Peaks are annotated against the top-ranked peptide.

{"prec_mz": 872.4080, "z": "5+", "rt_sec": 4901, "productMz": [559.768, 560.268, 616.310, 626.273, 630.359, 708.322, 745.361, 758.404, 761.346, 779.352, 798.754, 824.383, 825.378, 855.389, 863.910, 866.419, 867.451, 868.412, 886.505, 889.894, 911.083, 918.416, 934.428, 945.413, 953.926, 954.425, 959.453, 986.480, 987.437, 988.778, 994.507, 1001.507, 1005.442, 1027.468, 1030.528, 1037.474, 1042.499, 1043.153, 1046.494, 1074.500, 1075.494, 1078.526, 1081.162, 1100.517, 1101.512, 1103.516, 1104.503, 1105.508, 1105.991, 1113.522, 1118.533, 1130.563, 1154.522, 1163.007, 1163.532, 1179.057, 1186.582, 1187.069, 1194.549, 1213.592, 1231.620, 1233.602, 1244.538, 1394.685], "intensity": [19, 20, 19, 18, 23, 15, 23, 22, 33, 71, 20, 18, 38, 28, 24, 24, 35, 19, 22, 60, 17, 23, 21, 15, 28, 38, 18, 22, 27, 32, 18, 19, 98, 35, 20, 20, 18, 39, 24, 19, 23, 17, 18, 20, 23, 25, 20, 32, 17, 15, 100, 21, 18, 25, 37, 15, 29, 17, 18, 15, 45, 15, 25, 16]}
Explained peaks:
- 630.359: y5
- 886.505: y8
- 745.361: y13 2+
- 825.378: y14 2+
- 889.894: y15 2+
- 953.926: y16 2+
- 1027.468: y17 2+
- 1105.508: y19 2+
- 1163.007: y20 2+
- 1244.538: y21 2+
- 934.428: y24 3+
- 988.778: y25 3+
- 1043.153: y26 3+
- 708.322: b5
- 779.352: b6
- 1005.442: b8
- 1118.533: b9
- 559.768: b9 2+
- 1231.620: b10
- 616.310: b10 2+
- 1394.685: b11
- 1103.516: b18 2+
- 945.413: y16-NH3 2+
- 1154.522: y20-NH3 2+
- 761.346: b6-H2O
- 987.437: b8-H2O
- 1100.517: b9-H2O
- 1213.592: b10-H2O
- 560.268: b9 2+ M+1
- 954.425: y16 2+ M+1
- 1101.512: b9-H2O M+1
Ranking: {"HPYFYAPELLYYANKYN(+0.98)GVFQEC(+57.02)C(+57.02)QAEDKGAC(+57.02)LLPK": 0.85, "HPYFYAPELLYYAN(+0.98)KYNGVFQEC(+57.02)C(+57.02)QAEDKGAC(+57.02)LLPK": 0.05}
Chemical formula: C199H285N47O58S3 | Theoretical neutral mass: 4356.9959 Da | Error: +1.8 ppm | Backbone bonds with an ion: 18 of 35 | Protein: Albumin (ALB, P02769) | Location: 169-204 | Protein's organism: Bos taurus | Measured neutral mass: 4357.004 Da

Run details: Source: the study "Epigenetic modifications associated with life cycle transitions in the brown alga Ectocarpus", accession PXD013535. Species sampled: Ectocarpus siliculosus. Sample conditions: strain: Ec32; material: histones from isolated nuclei; extract: acid-extracted histones, SDS-PAGE gel band, protease digest. Enzyme used for proteolysis: trypsin. Fragmentation was carried out by HCD, with Q Exactive HF-X as the instrument.